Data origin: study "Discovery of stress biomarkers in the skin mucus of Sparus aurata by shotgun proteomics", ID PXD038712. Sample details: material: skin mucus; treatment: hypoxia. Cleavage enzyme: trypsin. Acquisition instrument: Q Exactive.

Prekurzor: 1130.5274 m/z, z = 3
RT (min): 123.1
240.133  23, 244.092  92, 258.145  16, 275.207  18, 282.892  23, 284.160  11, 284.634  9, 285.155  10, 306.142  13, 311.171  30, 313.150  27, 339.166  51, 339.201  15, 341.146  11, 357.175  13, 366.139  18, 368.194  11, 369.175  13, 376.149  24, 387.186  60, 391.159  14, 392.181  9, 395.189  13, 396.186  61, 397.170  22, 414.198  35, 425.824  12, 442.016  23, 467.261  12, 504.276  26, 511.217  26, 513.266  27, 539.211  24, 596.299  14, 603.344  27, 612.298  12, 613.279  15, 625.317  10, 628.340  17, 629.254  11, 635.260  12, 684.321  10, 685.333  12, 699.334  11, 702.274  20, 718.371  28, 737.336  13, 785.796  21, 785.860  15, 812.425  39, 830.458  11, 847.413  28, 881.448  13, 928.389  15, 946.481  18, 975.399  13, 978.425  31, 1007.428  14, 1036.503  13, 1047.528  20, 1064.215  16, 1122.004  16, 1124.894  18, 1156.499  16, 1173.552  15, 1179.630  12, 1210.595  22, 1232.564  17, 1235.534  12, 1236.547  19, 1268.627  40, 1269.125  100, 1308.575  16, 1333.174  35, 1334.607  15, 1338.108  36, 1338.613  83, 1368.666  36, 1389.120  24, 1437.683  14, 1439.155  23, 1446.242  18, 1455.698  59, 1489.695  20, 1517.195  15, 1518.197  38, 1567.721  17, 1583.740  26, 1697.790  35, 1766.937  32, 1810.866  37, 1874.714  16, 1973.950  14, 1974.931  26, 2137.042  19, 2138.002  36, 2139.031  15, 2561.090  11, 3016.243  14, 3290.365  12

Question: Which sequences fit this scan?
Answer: ENLGVTTPDYYYYLNQSGTYTVEDVNDKK (very strong)

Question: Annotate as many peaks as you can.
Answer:
m/z 275.21: y2
m/z 504.28: y4
m/z 603.34: y5
m/z 718.37: y6
m/z 847.41: y7
m/z 946.48: y8
m/z 1047.53: y9
m/z 1210.60: y10
m/z 1368.67: y12
m/z 1455.70: y13
m/z 1583.74: y14
m/z 1697.79: y15
m/z 1810.87: y16
m/z 1973.95: y17
m/z 1338.11: y22++
m/z 1439.16: y24++
m/z 1517.20: y26++
m/z 244.09: b2
m/z 357.18: b3
m/z 414.20: b4
m/z 513.27: b5
m/z 1437.68: y13-H2O
m/z 339.17: b3-H2O
m/z 396.19: b4-H2O
m/z 397.17: b4-NH3
m/z 596.30: b6-H2O
m/z 1236.55: b11-NH3
m/z 240.13: internal-GVT-H2O
m/z 258.15: internal-GVT
m/z 285.16: internal-NLG
m/z 376.15: internal-PDY
m/z 539.21: internal-PDYY
m/z 702.27: internal-PDYYY
m/z 1338.61: y22++ iso1

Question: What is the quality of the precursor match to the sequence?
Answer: The calculated m/z is 1130.5280, so the error is -0.6 ppm.

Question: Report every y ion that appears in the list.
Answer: y2, y4, y5, y6, y7, y8, y9, y10, y12, y13, y14, y15, y16, y17, y22, y24 and y26.